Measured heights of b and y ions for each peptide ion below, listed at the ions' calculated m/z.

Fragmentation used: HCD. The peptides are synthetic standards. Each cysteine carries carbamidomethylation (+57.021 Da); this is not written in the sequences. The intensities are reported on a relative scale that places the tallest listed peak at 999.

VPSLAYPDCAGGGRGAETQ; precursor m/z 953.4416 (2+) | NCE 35
(147.076; 45) y1
(197.128; 102) b2
(284.160; 159) b3
(397.245; 68) b4
(468.282; 122) b5
(638.273; 29) y13^2
(718.348; 37) y7
(775.369; 51) y8
(832.391; 112) y9
(903.428; 95) y10
(1063.458; 443) y11
(1178.485; 103) y12
(1275.538; 999) y13
(1438.602; 203) y14
(1509.639; 135) y15
(1622.723; 32) y16
(1709.755; 53) y17

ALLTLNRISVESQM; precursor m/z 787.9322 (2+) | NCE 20
(150.058; 34) y1
(185.128; 253) b2
(278.117; 395) y2
(298.213; 159) b3
(365.149; 669) y3
(399.260; 200) b4
(491.806; 28) b9^2
(494.192; 561) y4
(512.344; 73) b5
(541.340; 32) b10^2
(593.260; 221) y5
(605.861; 381) b11^2
(626.387; 20) b6
(639.330; 64) y11^2
(649.377; 201) b12^2
(680.292; 320) y6
(695.872; 179) y12^2
(713.407; 312) b13^2
(752.414; 20) y13^2
(782.488; 265) b7
(793.376; 124) y7
(895.572; 706) b8
(949.477; 81) y8
(982.604; 374) b9
(1063.520; 219) y9
(1081.673; 999) b10
(1176.604; 123) y10
(1210.715; 825) b11
(1277.652; 172) y11
(1297.747; 341) b12
(1390.736; 53) y12
(1425.806; 44) b13

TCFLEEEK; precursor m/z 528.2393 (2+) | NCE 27
(147.113; 36) y1
(262.086; 428) b2
(276.155; 68) y2
(397.700; 8) y6^2
(405.198; 55) y3
(409.154; 79) b3
(477.715; 186) y7^2
(522.238; 15) b4
(534.241; 132) y4
(647.325; 269) y5
(651.281; 8) b5
(780.323; 10) b6
(794.393; 999) y6
(954.424; 110) y7

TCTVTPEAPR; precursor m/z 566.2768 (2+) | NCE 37
(175.119; 110) y1
(262.086; 449) b2
(272.172; 139) y2
(285.156; 96) y5^2
(335.680; 47) y6^2
(343.209; 353) y3
(363.133; 154) b3
(462.202; 22) b4
(472.251; 87) y4
(569.304; 999) y5
(670.352; 744) y6
(769.420; 496) y7
(870.468; 973) y8

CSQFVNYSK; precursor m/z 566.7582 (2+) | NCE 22
(147.113; 139) y1
(234.145; 292) y2
(248.070; 551) b2
(376.129; 356) b3
(397.208; 200) y3
(443.227; 84) y7^2
(486.743; 39) y8^2
(511.251; 650) y4
(523.197; 238) b4
(610.320; 590) y5
(622.265; 171) b5
(736.308; 68) b6
(757.388; 999) y6
(885.446; 941) y7
(899.372; 97) b7
(972.479; 306) y8
(986.404; 38) b8

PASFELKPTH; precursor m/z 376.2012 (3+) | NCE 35
(156.077; 999) y1
(169.097; 164) b2
(177.592; 14) y3^2
(241.640; 8) y4^2
(256.129; 191) b3
(257.124; 286) y2
(298.182; 11) y5^2
(354.177; 701) y3
(362.703; 4) y6^2
(403.198; 46) b4
(436.237; 24) y7^2
(479.753; 12) y8^2
(482.272; 106) y4
(532.240; 31) b5
(595.356; 49) y5
(645.324; 4) b6
(724.399; 40) y6
(773.419; 2) b7
(871.467; 8) y7

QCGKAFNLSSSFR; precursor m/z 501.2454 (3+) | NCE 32
(175.119; 193) y1
(289.096; 21) b2
(322.187; 47) y2
(409.219; 138) y3
(496.251; 551) y4
(547.258; 32) b10^2
(578.809; 17) y10^2
(583.283; 999) y5
(607.320; 50) y11^2
(687.335; 42) y12^2
(692.318; 33) b6
(696.367; 237) y6
(810.410; 95) y7
(957.479; 36) y8
(1028.516; 50) y9

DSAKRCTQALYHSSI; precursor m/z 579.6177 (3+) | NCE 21
(110.071; 47) imm(H)
(132.102; 84) y1
(203.066; 44) b2
(219.134; 331) y2
(306.166; 315) y3
(410.193; 34) b7^2
(443.225; 71) y4
(474.222; 107) b8^2
(509.740; 138) b9^2
(566.282; 191) b10^2
(606.288; 99) y5
(647.814; 176) b11^2
(668.327; 100) y11^2
(716.344; 999) b12^2
(719.372; 67) y6
(732.375; 71) y12^2
(759.860; 502) b13^2
(767.893; 85) y13^2
(790.409; 123) y7
(803.376; 79) b14^2

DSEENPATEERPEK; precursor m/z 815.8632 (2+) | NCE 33
(147.113; 25) y1
(203.066; 80) b2
(332.109; 131) b3
(373.208; 80) y3
(444.725; 11) y7^2
(461.151; 148) b4
(528.770; 244) y9^2
(575.194; 64) b5
(585.791; 163) y10^2
(650.312; 71) y11^2
(658.352; 123) y5
(672.247; 21) b6
(714.834; 50) y12^2
(743.284; 28) b7
(758.350; 111) y13^2
(787.394; 144) y6
(888.442; 223) y7
(959.479; 155) y8
(1056.532; 999) y9
(1170.575; 211) y10
(1258.518; 42) b11
(1299.618; 62) y11
(1428.660; 16) y12
(1484.614; 16) b13